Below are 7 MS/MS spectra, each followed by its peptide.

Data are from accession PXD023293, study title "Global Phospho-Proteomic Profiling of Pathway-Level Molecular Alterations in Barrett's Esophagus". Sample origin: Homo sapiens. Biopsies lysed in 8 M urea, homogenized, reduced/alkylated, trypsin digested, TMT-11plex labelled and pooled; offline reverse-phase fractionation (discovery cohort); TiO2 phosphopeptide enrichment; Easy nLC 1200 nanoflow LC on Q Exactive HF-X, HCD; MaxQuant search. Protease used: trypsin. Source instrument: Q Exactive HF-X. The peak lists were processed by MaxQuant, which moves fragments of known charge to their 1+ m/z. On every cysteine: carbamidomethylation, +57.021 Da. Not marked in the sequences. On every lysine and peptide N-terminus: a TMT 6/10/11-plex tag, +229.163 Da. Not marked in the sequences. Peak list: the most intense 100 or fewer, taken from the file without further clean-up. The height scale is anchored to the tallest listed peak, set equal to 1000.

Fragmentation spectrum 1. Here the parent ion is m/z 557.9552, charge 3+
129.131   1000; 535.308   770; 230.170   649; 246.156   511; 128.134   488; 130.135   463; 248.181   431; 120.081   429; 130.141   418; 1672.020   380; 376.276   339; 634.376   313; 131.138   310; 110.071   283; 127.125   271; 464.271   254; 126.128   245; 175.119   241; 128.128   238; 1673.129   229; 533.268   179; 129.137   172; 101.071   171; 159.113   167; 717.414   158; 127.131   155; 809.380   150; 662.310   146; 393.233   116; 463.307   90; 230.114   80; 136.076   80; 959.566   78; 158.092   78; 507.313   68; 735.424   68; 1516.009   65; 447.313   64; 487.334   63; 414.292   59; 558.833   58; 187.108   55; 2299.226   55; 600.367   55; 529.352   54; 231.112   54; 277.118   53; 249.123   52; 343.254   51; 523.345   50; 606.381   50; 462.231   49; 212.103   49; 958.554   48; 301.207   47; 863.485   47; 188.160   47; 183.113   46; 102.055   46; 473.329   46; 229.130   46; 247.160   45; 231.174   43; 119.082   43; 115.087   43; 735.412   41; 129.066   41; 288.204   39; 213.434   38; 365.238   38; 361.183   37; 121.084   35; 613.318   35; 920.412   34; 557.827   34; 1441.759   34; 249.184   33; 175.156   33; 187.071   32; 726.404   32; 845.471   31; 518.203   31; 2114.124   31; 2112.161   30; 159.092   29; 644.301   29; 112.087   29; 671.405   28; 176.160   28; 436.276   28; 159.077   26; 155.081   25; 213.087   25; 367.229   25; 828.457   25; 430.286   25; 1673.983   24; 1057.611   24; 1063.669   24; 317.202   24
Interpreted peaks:
129.13,reporter ion
535.31,b3
230.17,whole tag
246.16,y2
128.13,reporter ion
130.14,reporter ion
120.08,immonium F
130.14,reporter ion
634.38,b4
131.14,reporter ion
127.13,reporter ion
464.27,b2
126.13,reporter ion
175.12,y1
128.13,reporter ion
533.27,y5
129.14,reporter ion
101.07,immonium Q
717.41,b5-H2O
127.13,reporter ion
809.38,y7
662.31,y6
393.23,b1
230.11,internal-TQ
136.08,immonium Y
158.09,y1-NH3
507.31,a3
735.42,b5
277.12,internal-FE
249.12,internal-FE-CO
606.38,a4
462.23,y4
212.10,internal-TQ-H2O
863.49,b6
102.06,immonium E
229.13,y2-NH3
247.16,y2 iso1
231.17,whole tag iso1
365.24,a1
361.18,y3
121.08,immonium F iso1
920.41,y8-NH3
187.07,internal-DA
845.47,b6-H2O
644.30,y6-H2O
112.09,immonium R-NH3
436.28,a2
159.08,internal-DA-CO
Interpretation: YAAVTQFEATDAR - 99%
Mass error: -1.7 ppm
Intensity explained: 71%
Order taken from the database: none

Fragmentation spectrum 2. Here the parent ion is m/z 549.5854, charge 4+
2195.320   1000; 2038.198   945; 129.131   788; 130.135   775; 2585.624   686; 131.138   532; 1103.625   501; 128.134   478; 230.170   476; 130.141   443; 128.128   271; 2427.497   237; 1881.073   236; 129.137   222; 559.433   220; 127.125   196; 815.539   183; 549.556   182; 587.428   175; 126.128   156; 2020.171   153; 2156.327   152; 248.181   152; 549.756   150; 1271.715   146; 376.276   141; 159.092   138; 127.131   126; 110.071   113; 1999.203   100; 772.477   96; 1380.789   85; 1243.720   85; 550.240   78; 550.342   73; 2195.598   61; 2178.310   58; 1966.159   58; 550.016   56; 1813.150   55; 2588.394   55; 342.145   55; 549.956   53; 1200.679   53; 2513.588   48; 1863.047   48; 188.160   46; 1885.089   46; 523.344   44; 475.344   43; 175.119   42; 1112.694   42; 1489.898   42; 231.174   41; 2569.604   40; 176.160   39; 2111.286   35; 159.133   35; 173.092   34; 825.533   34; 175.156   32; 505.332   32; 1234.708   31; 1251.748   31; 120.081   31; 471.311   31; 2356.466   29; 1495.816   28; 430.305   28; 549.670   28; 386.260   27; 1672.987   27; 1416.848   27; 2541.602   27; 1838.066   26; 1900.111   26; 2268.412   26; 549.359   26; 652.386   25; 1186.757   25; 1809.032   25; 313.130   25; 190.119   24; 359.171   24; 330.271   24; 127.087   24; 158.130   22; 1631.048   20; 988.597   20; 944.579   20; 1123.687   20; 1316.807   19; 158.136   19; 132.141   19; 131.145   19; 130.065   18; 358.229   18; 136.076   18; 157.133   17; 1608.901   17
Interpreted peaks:
2195.32,prec
129.13,reporter ion
130.14,reporter ion
131.14,reporter ion
128.13,reporter ion
230.17,whole tag
130.14,reporter ion
128.13,reporter ion
129.14,reporter ion
559.43,a1
127.13,reporter ion
815.54,b3
587.43,b1
126.13,reporter ion
376.28,y1
127.13,reporter ion
772.48,b7 2+
1380.79,y7
523.34,y2
231.17,whole tag iso1
505.33,y2-H2O
1251.75,y6
120.08,immonium F
1495.82,y8
1672.99,b8
652.39,y3
944.58,b4
1123.69,y5
132.14,reporter ion iso1
131.15,reporter ion
1608.90,y9
Interpretation: KIDEQNKEFK - 99%
Mass error: -0.4 ppm
Intensity explained: 53%
Order taken from the database: N6-K7

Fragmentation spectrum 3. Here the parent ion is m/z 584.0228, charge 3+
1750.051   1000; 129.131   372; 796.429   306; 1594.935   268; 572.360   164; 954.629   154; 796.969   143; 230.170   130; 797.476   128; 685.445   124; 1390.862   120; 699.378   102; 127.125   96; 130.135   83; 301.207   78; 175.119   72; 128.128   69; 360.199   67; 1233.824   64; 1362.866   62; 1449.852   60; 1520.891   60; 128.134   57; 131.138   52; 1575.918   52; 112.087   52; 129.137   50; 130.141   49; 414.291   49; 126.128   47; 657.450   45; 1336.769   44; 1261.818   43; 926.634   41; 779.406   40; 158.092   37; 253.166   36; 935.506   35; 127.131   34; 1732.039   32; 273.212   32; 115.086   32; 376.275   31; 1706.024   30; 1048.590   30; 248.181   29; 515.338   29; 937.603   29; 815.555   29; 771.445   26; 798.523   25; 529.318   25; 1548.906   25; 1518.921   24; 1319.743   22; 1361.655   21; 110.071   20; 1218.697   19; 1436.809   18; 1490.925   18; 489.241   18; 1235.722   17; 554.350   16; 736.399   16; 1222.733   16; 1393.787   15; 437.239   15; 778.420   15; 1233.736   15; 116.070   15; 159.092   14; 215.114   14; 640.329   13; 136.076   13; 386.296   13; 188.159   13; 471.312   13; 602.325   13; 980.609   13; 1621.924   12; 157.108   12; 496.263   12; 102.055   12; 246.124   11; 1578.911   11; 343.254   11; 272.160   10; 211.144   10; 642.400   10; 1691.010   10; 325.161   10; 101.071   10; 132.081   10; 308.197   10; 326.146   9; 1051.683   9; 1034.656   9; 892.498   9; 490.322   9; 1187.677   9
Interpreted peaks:
1750.05,prec
129.13,reporter ion
796.43,y7
572.36,b4
954.63,b7
230.17,whole tag
685.45,b5
1390.86,b11
699.38,y6
127.13,reporter ion
130.14,reporter ion
301.21,b1
175.12,y1
128.13,reporter ion
360.20,y3
1233.82,a10
1362.87,a11
1449.85,y13
128.13,reporter ion
131.14,reporter ion
112.09,immonium R-NH3
129.14,reporter ion
130.14,reporter ion
414.29,b2
126.13,reporter ion
657.45,a5
1336.77,y12
1261.82,b10
926.63,a7
779.41,y7-NH3
158.09,y1-NH3
935.51,y8-NH3
127.13,reporter ion
273.21,a1
1048.59,y9-NH3
515.34,b3
937.60,b7-NH3
798.52,b6
1518.92,b12
1319.74,y12-NH3
1218.70,y11-NH3
1490.93,a12
489.24,y4
1235.72,y11
554.35,b4-H2O
437.24,internal-PPLE
778.42,y7-H2O
215.11,y2-NH3
386.30,a2
602.33,y5
157.11,y1-H2O
102.06,immonium E
272.16,internal-ITG
211.14,internal-PL
101.07,immonium Q
308.20,internal-PPL
1051.68,b8
1034.66,b8-NH3
Interpretation: AITGILRPPLEQGR - 99%
Mass error: +0.1 ppm
Intensity explained: 77%
Order taken from the database: none

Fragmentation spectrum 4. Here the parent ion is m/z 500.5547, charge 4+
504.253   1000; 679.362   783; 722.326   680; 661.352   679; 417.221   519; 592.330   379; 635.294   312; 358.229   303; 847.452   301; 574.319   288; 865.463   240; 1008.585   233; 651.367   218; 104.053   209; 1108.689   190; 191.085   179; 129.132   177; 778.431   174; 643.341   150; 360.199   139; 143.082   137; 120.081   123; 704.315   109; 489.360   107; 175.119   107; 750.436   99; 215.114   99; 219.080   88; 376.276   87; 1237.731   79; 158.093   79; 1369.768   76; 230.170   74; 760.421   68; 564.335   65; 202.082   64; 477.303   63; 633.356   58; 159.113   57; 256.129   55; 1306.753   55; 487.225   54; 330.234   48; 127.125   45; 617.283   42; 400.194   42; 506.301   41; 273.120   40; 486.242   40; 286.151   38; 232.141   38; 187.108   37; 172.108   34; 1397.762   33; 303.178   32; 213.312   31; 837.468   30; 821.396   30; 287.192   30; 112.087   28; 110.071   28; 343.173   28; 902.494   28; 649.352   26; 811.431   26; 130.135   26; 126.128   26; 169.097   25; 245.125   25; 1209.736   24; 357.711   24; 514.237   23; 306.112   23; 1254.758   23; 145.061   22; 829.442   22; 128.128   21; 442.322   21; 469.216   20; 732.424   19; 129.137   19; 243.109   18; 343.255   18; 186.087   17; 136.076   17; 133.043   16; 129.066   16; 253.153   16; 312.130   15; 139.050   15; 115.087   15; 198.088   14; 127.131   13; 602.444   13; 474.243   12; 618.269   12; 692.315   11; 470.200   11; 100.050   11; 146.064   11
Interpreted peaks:
1108.69,b6
129.13,reporter ion
489.36,y2
376.28,y1
1237.73,b7
1369.77,a8
230.17,whole tag
127.13,reporter ion
1397.76,b8
110.07,immonium H
130.14,reporter ion
126.13,reporter ion
1209.74,a7
128.13,reporter ion
442.32,b2
129.14,reporter ion
343.26,b1
133.04,immonium C(cam)
127.13,reporter ion
602.44,y3
Interpretation: IVHKGDECILK - 90%
Mass error: -0.4 ppm
Intensity explained: 11%
Order taken from the database: H3-D6

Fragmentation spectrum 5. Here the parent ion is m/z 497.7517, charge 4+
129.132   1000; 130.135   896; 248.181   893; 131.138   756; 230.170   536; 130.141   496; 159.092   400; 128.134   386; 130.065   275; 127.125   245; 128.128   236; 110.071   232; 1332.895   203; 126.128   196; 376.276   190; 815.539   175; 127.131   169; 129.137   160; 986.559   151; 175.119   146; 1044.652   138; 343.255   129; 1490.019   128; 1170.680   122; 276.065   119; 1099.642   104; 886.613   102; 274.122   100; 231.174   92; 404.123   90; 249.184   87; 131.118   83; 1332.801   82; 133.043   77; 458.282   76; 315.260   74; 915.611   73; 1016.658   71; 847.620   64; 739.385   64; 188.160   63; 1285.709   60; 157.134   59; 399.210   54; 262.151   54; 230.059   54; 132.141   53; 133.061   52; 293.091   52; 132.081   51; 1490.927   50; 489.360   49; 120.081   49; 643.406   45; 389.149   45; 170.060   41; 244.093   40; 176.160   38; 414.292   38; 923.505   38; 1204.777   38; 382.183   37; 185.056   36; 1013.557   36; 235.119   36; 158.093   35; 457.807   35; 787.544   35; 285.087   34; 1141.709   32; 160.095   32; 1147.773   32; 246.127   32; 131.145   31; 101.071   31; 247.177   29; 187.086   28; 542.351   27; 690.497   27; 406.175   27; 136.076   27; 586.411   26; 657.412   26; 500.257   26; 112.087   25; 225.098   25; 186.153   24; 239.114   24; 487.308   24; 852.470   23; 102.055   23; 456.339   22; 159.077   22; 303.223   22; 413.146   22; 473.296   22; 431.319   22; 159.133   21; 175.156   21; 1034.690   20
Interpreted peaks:
129.13,reporter ion
130.14,reporter ion
131.14,reporter ion
230.17,whole tag
130.14,reporter ion
159.09,immonium W
128.13,reporter ion
127.13,reporter ion
128.13,reporter ion
110.07,immonium H
126.13,reporter ion
127.13,reporter ion
129.14,reporter ion
175.12,y1
343.26,b1
231.17,whole tag iso1
133.04,immonium C(cam)
315.26,a1
739.39,y7-H2O
399.21,y3
262.15,y2
132.14,reporter ion iso1
923.51,y9-H2O
382.18,y3-NH3
158.09,y1-NH3
160.10,immonium W iso1
131.15,reporter ion
101.07,immonium Q
500.26,y4
112.09,immonium R-NH3
852.47,y8-H2O
Interpretation: ICDQWDALGSLTHSR - 90%
Mass error: -0.4 ppm
Intensity explained: 57%
Order taken from the database: C2-L11

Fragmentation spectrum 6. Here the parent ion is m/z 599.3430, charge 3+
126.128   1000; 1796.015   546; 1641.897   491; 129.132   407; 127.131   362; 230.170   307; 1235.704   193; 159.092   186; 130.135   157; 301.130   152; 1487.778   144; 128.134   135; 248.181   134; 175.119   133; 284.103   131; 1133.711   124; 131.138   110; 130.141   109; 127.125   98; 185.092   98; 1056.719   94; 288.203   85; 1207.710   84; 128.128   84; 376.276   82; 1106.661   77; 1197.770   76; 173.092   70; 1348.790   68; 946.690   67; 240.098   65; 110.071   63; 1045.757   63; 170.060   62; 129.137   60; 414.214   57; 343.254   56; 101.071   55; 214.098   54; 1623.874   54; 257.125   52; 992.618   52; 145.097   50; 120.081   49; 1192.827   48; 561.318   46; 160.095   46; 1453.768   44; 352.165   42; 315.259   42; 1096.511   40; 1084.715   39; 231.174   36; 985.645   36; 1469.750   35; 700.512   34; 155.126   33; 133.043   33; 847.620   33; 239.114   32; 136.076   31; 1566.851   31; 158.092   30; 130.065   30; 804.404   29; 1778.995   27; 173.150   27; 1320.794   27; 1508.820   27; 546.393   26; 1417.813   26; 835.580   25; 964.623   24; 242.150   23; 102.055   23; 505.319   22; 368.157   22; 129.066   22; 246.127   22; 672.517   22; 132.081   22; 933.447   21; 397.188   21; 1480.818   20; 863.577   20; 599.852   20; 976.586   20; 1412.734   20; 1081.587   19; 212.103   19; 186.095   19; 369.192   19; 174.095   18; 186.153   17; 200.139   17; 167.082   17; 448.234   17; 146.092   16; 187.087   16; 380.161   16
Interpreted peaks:
126.13,reporter ion
1796.02,prec
129.13,reporter ion
127.13,reporter ion
230.17,whole tag
1235.70,b6
130.14,reporter ion
128.13,reporter ion
175.12,y1
131.14,reporter ion
130.14,reporter ion
127.13,reporter ion
288.20,y2
1207.71,a6
128.13,reporter ion
1106.66,b5
1348.79,b7
129.14,reporter ion
343.25,b1
992.62,b4
561.32,y4
1453.77,y9
315.26,a1
1096.51,y8
231.17,whole tag iso1
700.51,b2
133.04,immonium C(cam)
136.08,immonium Y
158.09,y1-NH3
804.40,y6
1320.79,a7
1508.82,b8
835.58,a3
964.62,a4
102.06,immonium E
672.52,a2
933.45,y7
1480.82,a8
863.58,b3
448.23,y3
Interpretation: LKYENELCLR - 99%
Mass error: +0.2 ppm
Intensity explained: 58%
Order taken from the database: none

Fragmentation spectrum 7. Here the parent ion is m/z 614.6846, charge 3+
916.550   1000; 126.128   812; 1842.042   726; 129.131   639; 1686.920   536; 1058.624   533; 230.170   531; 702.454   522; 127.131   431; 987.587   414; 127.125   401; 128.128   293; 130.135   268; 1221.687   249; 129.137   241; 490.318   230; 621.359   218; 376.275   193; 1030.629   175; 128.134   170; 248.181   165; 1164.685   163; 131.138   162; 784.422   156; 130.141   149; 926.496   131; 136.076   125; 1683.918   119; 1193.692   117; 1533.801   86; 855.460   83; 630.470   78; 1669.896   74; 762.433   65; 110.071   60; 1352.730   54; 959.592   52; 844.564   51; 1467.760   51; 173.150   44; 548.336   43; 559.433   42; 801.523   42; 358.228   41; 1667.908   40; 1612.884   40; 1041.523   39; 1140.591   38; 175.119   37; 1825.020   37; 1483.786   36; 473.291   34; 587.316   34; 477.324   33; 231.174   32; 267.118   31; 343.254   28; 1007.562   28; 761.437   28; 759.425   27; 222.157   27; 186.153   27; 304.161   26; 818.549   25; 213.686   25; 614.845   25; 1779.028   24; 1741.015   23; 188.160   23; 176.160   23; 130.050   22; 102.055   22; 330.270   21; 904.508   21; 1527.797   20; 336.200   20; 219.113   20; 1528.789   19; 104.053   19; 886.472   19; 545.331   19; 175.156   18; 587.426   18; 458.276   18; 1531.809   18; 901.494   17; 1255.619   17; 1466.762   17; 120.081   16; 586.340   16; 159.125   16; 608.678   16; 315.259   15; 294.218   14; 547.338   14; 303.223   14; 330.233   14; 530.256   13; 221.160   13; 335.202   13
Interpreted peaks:
916.55,b4
126.13,reporter ion
1842.04,prec
129.13,reporter ion
1058.62,b6
230.17,whole tag
702.45,b2
127.13,reporter ion
987.59,b5
127.13,reporter ion
128.13,reporter ion
130.14,reporter ion
1221.69,b7
129.14,reporter ion
490.32,y2
621.36,y3
376.28,y1
1030.63,a6
128.13,reporter ion
131.14,reporter ion
784.42,y4
130.14,reporter ion
926.50,y6
136.08,immonium Y
1193.69,a7
855.46,y5
1352.73,b8
959.59,a5
559.43,a1
801.52,b3
1041.52,y7
1140.59,y8
473.29,y2-NH3
231.17,whole tag iso1
104.05,immonium M
587.43,b1
1255.62,y9
1466.76,b9
608.68,prec-H2O 3+
294.22,b1 2+
Interpretation: KDVDAAYMNK - 99%
Mass error: -0.3 ppm
Intensity explained: 78%
Order taken from the database: none